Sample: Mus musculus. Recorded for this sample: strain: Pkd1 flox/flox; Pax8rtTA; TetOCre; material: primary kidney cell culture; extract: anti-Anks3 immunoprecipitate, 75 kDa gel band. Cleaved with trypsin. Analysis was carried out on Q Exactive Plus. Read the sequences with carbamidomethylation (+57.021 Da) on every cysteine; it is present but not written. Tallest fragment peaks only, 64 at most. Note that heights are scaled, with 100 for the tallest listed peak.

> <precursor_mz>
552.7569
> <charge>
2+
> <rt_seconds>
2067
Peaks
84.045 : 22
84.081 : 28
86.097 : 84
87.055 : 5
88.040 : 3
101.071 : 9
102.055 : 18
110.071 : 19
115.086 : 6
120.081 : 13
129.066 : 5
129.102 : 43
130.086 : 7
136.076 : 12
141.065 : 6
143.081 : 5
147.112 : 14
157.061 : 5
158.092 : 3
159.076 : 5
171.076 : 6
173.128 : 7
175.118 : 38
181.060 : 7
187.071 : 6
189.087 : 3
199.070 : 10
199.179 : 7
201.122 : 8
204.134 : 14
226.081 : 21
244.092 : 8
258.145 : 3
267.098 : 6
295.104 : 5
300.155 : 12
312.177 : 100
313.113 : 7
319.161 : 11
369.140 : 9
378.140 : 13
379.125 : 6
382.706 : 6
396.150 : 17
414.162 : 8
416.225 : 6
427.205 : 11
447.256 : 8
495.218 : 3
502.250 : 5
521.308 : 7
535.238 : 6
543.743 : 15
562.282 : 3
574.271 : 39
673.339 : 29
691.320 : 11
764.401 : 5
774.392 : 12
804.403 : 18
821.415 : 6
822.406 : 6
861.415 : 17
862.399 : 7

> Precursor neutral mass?
First m/z − 1.00728, then × 2: 1103.499 Da.

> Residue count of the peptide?
The peptide has 9 residues.

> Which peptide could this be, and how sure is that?
- ENSTVFDHR 99%

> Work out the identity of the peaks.
175.118 y1, 312.177 y2, 427.205 y3, 574.271 y4, 673.339 y5, 774.392 y6, 861.415 y7, 244.092 b2, 158.092 y1-NH3, 226.081 b2-H2O, 313.113 b3-H2O, 414.162 b4-H2O, 102.055 a1, 171.076 internal-ST-H2O, 173.128 internal-TV-CO, 189.087 internal-ST, 201.122 internal-TV, 84.045 imm E-H2O, 87.055 imm N, 88.040 imm D, 110.071 imm H, 120.081 imm F

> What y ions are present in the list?
y1, y2, y3, y4, y5, y6 and y7.

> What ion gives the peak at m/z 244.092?
For m/z 244.092, the assignment is b2: the first 2 residues (EN), charge 1+.